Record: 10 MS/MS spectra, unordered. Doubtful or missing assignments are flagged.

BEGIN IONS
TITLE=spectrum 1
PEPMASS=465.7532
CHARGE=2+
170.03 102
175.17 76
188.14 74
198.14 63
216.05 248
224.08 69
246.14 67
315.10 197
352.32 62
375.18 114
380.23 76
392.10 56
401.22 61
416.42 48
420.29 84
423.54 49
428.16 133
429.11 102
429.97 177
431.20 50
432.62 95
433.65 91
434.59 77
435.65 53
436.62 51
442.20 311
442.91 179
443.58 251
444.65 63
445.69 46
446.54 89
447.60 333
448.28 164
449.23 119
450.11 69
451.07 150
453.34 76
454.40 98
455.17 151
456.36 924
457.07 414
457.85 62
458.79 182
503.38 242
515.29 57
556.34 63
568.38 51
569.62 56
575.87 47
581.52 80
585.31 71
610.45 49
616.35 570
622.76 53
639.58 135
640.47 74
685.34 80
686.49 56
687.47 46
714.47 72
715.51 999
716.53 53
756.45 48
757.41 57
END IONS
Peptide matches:
#1 (cam)-SAVLQEAR: medium, 70%
Fragment annotation:
715.51: y6
456.36: precursor-H2O^2+
616.35: y5
216.05: b2
503.38: y4
315.10: b3
428.16: b4
375.18: y3
685.34: b6
175.17: y1
188.14: a2
246.14: y2
556.34: b5
198.14: b2-H2O
716.53: y6 isotope
756.45: b7

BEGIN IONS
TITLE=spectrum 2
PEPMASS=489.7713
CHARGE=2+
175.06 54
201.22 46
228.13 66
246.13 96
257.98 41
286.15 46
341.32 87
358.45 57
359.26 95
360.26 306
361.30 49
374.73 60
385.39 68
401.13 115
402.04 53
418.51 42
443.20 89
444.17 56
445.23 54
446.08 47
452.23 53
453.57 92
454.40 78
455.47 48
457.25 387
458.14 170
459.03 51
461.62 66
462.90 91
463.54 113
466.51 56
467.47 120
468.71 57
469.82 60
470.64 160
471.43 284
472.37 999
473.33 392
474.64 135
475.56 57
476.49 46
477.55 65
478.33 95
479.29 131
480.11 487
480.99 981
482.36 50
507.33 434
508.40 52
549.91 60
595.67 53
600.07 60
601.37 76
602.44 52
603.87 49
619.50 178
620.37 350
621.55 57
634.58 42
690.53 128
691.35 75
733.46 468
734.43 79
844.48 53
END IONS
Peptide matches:
#1 (cam)-STLLFGQR: medium, 65%
Fragment annotation:
472.37: b4
480.99: precursor-H2O^2+
733.46: y6
507.33: y4
473.33: b4 isotope
620.37: y5
360.26: y3
619.50: b5
246.13: b2
359.26: b3
341.32: b3-H2O
734.43: y6 isotope
601.37: b5-H2O
228.13: b2-H2O
621.55: y5 isotope
508.40: y4 isotope
361.30: y3 isotope
286.15: y2-NH3

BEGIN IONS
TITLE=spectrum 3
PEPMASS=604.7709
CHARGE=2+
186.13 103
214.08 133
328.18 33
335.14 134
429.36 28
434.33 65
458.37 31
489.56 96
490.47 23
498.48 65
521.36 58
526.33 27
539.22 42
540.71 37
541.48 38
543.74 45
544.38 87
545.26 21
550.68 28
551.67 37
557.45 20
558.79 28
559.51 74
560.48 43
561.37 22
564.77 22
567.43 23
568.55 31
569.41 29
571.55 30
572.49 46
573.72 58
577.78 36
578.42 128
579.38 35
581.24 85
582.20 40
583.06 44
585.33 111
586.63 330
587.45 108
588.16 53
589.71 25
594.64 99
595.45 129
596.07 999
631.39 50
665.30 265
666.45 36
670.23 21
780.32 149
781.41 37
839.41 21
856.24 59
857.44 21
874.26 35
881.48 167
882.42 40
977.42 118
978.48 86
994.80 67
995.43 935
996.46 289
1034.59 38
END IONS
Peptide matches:
#1 (cam)-GVNTDSGSVC(cam)R: medium, 65%
Fragment annotation:
596.07: precursor-H2O^2+
995.43: y9
996.46: y9 isotope
665.30: y6
881.48: y8
780.32: y7
335.14: y2
214.08: b2
578.42: y5
977.42: y9-H2O
186.13: a2
544.38: b5
978.48: y9-H2O isotope
434.33: y3
521.36: y4
631.39: b6
882.42: y8 isotope
781.41: y7 isotope
666.45: y6 isotope
579.38: y5 isotope
328.18: b3
429.36: b4
526.33: b5-H2O
670.23: b7-H2O
545.26: b5 isotope

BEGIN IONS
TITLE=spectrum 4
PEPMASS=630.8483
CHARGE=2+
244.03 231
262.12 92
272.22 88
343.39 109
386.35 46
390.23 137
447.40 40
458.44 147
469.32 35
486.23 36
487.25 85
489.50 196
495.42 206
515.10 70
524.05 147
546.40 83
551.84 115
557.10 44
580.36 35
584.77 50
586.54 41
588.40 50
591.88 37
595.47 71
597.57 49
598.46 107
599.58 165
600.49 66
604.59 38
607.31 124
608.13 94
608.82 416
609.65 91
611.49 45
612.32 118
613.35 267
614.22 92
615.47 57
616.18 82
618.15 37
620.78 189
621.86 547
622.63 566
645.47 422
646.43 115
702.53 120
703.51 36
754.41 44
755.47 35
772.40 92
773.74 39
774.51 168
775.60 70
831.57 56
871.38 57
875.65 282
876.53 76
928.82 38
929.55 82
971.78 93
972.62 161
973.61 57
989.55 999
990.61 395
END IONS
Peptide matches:
#1 (cam)-TLNTEGVVKSR: low, 55%
Fragment annotation:
989.55: y9
621.86: precursor-H2O^2+
645.47: y6
990.61: y9 isotope
875.65: y8
244.03: a2 or y2-H2O
495.42: y9^2+
489.50: y4
774.51: y7
972.62: y9-NH3
390.23: y3
646.43: y6 isotope
551.84: y10^2+
598.46: b5-H2O
262.12: y2
772.40: b7
272.22: b2
487.25: b4
616.18: b5
876.53: y8 isotope
775.60: y7 isotope
973.61: y9-NH3 isotope
871.38: b8
386.35: b3
754.41: b7-H2O
469.32: b4-H2O

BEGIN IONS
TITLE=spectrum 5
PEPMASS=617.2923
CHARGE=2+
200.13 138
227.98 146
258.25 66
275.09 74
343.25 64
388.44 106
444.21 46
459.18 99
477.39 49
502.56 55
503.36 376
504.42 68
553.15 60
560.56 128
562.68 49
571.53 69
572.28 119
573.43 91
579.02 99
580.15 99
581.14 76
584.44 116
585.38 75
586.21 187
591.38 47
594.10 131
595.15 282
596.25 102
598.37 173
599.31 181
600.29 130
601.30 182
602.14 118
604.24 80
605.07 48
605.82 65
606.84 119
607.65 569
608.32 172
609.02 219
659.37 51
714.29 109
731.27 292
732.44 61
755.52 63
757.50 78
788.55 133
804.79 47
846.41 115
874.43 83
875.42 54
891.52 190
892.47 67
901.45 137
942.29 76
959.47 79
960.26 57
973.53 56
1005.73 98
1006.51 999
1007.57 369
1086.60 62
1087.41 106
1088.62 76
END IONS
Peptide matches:
#1 (cam)-GLDC(cam)DIDIQK: medium, 75%
Fragment annotation:
1006.51: y8
503.36: y4 or b4
1007.57: y8 isotope
731.27: b6 or y6
891.52: y7
599.31: y5-NH3
598.37: y5-H2O
608.32: precursor-H2O^2+
227.98: b2
200.13: a2
560.56: y9^2+
846.41: b7
1087.41: b9
388.44: y3
874.43: y7-NH3
959.47: b8
275.09: y2
892.47: y7 isotope
258.25: y2-NH3
343.25: b3
875.42: y7-NH3 isotope

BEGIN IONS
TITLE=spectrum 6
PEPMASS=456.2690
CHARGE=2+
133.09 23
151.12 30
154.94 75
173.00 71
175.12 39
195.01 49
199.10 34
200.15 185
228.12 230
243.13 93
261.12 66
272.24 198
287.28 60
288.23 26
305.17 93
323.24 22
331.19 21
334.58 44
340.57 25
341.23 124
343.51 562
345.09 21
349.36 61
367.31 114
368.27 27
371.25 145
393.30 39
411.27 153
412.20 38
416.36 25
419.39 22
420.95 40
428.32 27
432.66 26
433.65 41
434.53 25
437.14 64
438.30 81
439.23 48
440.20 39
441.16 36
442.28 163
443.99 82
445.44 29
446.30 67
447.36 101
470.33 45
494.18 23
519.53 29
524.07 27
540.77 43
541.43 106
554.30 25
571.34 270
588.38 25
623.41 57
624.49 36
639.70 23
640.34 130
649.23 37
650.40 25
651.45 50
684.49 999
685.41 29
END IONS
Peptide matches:
#1 (cam)-AVLEAVPR: medium, 65%
Fragment annotation:
684.49: y6
571.34: y5
228.12: b2
272.24: y2
200.15: a2
442.28: y4
371.25: y3
640.34: b6
341.23: b3
541.43: b5
447.36: precursor-H2O^2+
470.33: b4
175.12: y1
685.41: y6 isotope
554.30: y5-NH3
323.24: b3-H2O

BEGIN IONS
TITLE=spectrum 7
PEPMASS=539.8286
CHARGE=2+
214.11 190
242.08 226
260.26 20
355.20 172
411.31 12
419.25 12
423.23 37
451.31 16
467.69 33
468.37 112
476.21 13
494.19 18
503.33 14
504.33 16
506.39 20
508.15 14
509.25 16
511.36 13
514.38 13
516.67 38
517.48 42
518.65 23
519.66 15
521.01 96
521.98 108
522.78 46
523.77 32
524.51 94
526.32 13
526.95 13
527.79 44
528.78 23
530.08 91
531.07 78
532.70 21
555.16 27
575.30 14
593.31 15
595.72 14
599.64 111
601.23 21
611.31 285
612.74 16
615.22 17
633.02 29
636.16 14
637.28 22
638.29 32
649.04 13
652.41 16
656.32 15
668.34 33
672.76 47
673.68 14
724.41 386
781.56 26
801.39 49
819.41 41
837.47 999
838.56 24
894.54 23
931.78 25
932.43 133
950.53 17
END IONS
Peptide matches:
#1 (cam)-ALLLSTYIK: medium, 80%
Fragment annotation:
837.47: y7
724.41: y6
611.31: y5
242.08: b2
214.11: a2
355.20: b3
932.43: b8
468.37: b4
801.39: b7-H2O
819.41: b7
423.23: y3
638.29: b6-H2O
838.56: y7 isotope
506.39: y4-H2O
260.26: y2

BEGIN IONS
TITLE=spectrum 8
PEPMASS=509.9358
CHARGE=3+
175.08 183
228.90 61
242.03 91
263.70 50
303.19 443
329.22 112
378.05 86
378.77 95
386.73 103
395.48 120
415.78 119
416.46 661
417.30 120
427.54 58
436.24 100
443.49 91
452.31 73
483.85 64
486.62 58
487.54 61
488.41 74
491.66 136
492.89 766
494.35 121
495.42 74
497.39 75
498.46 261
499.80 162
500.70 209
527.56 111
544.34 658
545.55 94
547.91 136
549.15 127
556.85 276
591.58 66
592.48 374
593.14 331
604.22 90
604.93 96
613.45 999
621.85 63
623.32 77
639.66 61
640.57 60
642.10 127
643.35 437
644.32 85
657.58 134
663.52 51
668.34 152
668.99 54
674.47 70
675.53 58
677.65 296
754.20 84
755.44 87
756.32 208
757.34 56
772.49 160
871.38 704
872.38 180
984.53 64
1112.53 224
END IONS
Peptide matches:
#1 (cam)-HVYGELDLQIQR: medium, 70%
Fragment annotation:
613.45: b10^2+
492.89: b8^2+
871.38: b7
416.46: y3
544.34: y4
303.19: y2
643.35: b5
677.65: b11^2+
556.85: b9^2+
1112.53: b9
756.32: b6
175.08: y1
872.38: b7 isotope
772.49: y6
668.34: b11-H2O^2+
547.91: b9-H2O^2+
417.30: y3 isotope
329.22: y5^2+
386.73: y6^2+
436.24: b7^2+
378.77: b6^2+
443.49: y7^2+
755.44: y6-NH3
644.32: b5 isotope
483.85: b8-H2O^2+
984.53: b8
757.34: b6 isotope

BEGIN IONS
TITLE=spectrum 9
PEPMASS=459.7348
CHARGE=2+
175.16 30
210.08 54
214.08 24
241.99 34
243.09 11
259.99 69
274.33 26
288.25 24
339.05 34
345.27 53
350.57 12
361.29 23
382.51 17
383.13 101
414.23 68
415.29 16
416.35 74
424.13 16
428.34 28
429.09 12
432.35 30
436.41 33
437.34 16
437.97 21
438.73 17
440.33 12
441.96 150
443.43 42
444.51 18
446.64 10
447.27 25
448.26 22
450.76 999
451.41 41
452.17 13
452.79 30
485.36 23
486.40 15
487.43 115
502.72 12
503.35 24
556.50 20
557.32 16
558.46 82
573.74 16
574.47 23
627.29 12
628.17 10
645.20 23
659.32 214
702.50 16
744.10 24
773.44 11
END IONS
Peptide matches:
#1 (cam)-SDTAAAAVR: medium, 70%
Fragment annotation:
450.76: precursor-H2O^2+
659.32: y7
487.43: y5
558.46: y6
416.35: y4
259.99: b2
414.23: b4-H2O
345.27: y3
432.35: b4
175.16: y1
274.33: y2
503.35: b5
574.47: b6
361.29: b3
645.20: b7
485.36: b5-H2O
415.29: b4-H2O isotope

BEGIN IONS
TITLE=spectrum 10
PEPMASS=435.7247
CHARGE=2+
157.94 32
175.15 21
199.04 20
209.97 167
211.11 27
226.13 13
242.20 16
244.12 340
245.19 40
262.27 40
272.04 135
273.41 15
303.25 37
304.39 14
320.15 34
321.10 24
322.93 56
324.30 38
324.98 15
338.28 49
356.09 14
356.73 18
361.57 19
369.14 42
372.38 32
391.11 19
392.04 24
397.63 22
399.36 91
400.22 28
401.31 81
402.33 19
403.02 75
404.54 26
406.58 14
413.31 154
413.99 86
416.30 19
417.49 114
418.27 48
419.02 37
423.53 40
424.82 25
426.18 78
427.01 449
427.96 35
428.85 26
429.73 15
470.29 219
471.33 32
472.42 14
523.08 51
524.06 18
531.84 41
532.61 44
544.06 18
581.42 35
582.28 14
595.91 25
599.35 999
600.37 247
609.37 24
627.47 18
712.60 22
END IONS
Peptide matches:
#1 (cam)-TIEAHSR: medium, 80%
Fragment annotation:
599.35: y5
427.01: precursor-H2O^2+
244.12: a2
600.37: y5 isotope
470.29: y4
272.04: b2
399.36: y3
401.31: b3
262.27: y2
471.33: y4 isotope
400.22: y3 isotope
609.37: b5
175.15: y1
402.33: b3 isotope

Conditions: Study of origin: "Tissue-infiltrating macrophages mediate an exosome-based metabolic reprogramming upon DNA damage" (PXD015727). The sample was prepared from Mus musculus. The sample was digested using trypsin. Measured on LTQ Orbitrap. Low-resolution MS/MS; allow 0.5 m/z on fragment masses.